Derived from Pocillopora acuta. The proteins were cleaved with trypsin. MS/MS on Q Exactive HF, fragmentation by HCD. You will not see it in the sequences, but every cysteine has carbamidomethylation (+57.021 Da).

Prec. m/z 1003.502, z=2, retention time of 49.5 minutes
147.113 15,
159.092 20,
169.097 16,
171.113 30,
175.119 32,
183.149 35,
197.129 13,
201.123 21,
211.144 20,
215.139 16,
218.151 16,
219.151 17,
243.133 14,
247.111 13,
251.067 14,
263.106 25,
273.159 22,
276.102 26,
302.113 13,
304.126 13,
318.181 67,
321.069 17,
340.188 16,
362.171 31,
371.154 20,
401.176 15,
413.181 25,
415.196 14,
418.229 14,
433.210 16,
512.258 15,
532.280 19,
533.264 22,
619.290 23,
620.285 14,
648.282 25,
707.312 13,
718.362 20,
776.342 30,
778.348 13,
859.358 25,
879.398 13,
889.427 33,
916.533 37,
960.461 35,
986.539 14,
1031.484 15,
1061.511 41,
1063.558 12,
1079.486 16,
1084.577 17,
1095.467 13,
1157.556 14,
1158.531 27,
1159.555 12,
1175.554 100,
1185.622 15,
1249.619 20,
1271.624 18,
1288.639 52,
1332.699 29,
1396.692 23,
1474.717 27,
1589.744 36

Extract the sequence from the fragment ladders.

Taking the precursor at m/z 1003.502 with its charge of 2+, we get a neutral mass of 2004.989 Da.

With water plus a proton (19.018) as the starting point, the y ladder from the C-terminus reads:
y1 147.113: +128.095 = K
y2 218.151: +71.038 = A
y4 418.229: +200.078 = a gap consistent with A + E
y6 648.282: +230.053 = maybe D + D
y7 776.342: +128.060 = Q
y8 889.427: +113.085 = L/I
y9 960.461: +71.034 = A
y10 1061.511: +101.050 = T
y11 1175.554: +114.043 = N
y12 1288.639: +113.085 = L/I
y13 1474.717: +186.078 = W
y14 1589.744: +115.027 = D
The whole peptide (MH+) lies 416.25 above the last y ion, matching an open gap

b series | from N-terminus | start H+ (1.007):
b2 171.113: +170.106 = a gap consistent with A + V, or G + L/I
b3 318.181: +147.068 = F
b5 532.280: +214.099 = a gap consistent with D + V
b6 718.362: +186.082 = W

Across the two ladders, b 318.181 to the complement of y 1589.744: 99.08 = V

Partial sequence: {170.106}FVDWLNTALQ{230.053}{200.078}AK. L is written for L/I.

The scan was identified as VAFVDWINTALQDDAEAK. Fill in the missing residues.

The gap of 170.106 is VA, calculated 170.106.
The gap of 230.053 is DD, calculated 230.054.
The gap of 200.078 is AE, calculated 200.080.
Calculated mass 2004.979 Da; observed 2004.989 Da.

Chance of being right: 90%
Identified fragments: 1175.554: y11, 318.181: b3, 1288.639: y12, 1061.511: y10, 1589.744: y14, 960.461: y9, 889.427: y8, 362.171: internal-FVD, 776.342: y7, 171.113: b2, 1474.717: y13, 1158.531: y11-NH3, 648.282: y6, 201.123: y2-NH3, 159.092: W immonium, 718.362: b6, 532.280: b5, 1271.624: y12-NH3, 218.151: y2, 433.210: internal-AFVD, 147.113: y1, 415.196: internal-DWI, 418.229: y4, 302.113: internal-DW